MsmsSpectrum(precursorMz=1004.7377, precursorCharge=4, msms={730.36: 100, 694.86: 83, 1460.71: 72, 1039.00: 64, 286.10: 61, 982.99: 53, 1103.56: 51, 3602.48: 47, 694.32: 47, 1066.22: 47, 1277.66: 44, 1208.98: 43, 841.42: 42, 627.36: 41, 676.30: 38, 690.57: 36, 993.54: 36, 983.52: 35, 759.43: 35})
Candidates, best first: no confident match
Neutral mass: 4014.922 Da

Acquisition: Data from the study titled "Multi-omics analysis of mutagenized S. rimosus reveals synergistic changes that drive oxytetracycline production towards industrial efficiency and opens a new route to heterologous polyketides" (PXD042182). The sample derives from Streptomyces rimosus subsp. rimosus. Sample details: material: cells. The protease here was trypsin. Measured on Q Exactive HF. Multiply charged fragments may be listed at their singly charged m/z, since the data were charge-deconvoluted.